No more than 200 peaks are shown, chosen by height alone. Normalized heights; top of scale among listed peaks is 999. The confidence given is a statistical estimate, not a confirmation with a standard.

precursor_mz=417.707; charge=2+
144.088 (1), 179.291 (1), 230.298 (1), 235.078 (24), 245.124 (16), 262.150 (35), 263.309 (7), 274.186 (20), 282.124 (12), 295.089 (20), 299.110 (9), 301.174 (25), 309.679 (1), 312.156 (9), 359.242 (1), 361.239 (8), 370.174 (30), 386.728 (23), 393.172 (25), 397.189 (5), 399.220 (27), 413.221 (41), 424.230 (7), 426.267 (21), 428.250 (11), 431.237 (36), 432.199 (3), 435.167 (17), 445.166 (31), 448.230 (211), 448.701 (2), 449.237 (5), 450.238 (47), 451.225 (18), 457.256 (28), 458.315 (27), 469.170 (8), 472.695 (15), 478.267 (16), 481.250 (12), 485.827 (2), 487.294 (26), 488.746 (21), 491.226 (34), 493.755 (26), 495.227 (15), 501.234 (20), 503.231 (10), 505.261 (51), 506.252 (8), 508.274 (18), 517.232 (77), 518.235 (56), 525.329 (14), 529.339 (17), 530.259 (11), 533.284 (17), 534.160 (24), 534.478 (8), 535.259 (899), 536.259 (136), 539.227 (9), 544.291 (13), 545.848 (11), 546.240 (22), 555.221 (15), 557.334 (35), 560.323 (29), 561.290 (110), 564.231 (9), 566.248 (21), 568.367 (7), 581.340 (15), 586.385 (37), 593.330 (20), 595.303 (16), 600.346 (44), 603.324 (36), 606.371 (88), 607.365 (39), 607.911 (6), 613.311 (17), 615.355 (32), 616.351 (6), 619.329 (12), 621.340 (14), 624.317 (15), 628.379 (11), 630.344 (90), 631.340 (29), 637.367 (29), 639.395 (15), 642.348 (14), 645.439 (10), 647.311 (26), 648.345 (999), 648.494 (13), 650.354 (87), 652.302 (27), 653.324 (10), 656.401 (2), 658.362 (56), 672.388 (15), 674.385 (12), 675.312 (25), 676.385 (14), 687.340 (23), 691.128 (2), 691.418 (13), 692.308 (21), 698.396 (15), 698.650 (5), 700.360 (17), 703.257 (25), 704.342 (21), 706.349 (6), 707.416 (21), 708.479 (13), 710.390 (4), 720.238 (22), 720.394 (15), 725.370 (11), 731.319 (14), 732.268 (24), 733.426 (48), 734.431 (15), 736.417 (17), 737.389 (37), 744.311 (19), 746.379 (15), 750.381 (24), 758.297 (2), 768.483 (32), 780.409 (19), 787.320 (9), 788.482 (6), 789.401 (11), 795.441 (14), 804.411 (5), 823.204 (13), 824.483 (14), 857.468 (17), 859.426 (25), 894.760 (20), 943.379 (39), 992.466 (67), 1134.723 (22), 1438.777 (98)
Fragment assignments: 245.12 = y_2-NH3 | 262.15 = y_2 | 448.23 = y_3 | 449.24 = y_3 isotope | 535.26 = y_4 | 536.26 = y_4 isotope | 630.34 = y_5-H2O | 648.35 = y_5
Best hit: GELSWSR (very likely)
Molecular formula: C36H55N11O12 | Monoisotopic mass: 833.4032 Da | Matched intensity: 45% | Cleavages seen: 4 of 6 | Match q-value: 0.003 | Species: Homo sapiens

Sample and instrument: The biological source of the sample is Homo sapiens. Recorded for this sample: material: esophageal biopsy. Enzyme: trypsin. The instrument in this experiment was timsTOF Pro 2.